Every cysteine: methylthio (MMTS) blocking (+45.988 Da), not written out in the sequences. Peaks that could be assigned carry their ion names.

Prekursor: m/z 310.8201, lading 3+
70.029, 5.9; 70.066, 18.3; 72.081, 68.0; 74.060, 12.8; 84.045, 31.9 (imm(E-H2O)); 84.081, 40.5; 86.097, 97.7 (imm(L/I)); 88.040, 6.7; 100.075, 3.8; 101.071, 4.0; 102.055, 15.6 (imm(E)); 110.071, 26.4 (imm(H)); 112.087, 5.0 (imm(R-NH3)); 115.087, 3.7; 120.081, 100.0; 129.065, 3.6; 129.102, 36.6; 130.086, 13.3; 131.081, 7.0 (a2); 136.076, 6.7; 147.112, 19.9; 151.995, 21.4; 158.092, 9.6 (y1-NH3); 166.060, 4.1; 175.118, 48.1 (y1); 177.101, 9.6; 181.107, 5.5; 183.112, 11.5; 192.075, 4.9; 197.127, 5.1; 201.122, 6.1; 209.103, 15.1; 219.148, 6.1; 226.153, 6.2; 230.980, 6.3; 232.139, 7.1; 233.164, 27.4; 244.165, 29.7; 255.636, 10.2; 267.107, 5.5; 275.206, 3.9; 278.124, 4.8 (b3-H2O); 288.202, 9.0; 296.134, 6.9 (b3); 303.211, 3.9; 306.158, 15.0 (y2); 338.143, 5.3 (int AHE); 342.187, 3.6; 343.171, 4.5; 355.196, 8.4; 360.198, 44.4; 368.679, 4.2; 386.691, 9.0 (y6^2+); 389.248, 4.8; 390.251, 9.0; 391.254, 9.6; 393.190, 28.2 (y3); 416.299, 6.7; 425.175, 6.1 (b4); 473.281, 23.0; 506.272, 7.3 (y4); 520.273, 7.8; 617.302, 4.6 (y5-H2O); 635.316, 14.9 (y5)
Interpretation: SAHELSMR [99%]
Share of listed intensity explained: 34%; Backbone bonds with an ion: 6 of 7; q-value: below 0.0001; Protein: Pyruvate carboxylase 2 (PYC2, P32327); Residues: 38-45

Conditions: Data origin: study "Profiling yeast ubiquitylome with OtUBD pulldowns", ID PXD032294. The sample material stems from Saccharomyces cerevisiae. Sample details: material: whole cell lysate, affinity pulldown eluate; medium: YPD; time: mid-exponential phase. The protease here was trypsin. The experiment used Q Exactive as its mass spectrometer.